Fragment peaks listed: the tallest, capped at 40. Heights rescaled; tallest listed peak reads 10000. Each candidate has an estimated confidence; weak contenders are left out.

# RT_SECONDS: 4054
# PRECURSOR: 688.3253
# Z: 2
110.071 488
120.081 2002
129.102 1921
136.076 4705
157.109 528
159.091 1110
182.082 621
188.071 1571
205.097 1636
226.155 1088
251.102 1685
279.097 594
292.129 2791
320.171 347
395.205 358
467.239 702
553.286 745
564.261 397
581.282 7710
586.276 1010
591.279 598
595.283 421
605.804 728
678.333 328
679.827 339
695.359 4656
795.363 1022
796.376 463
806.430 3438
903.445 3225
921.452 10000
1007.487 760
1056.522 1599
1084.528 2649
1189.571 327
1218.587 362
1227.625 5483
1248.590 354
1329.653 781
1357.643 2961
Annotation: {"y1": 205.097, "y2": 292.129, "y6": 795.363, "b2": 320.171, "b3": 467.239, "b4": 581.282, "b5": 678.333, "b6": 806.430, "b7": 921.452, "b8": 1084.528, "b9²⁺": 586.276, "b4-NH3": 564.261, "b6-NH3²⁺": 395.205, "b7-H2O": 903.445, "a4": 553.286, "a8": 1056.522, "internal PK": 226.155, "internal YS": 251.102, "internal DY": 279.097, "internal PKDYS": 591.279, "Imm-F": 120.081, "Imm-Y": 136.076, "Imm-W": 159.091}
Matches:
- RYFNPKDYSW	firm, 99%
Modifications: none | Elemental formula: C66H86N16O17 | Theoretical neutral mass: 1374.6357 Da | Precursor mass error: +0.3 ppm | Matched intensity: 69% | Stretches of unproven order: R1-Y2

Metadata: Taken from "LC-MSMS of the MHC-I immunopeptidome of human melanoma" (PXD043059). The sample was obtained from Homo sapiens. Experimental condition: extract: MHC class I immunoprecipitated peptides. Keep in mind that nobody digested this sample with a protease before measuring it. The data come from orbitrap.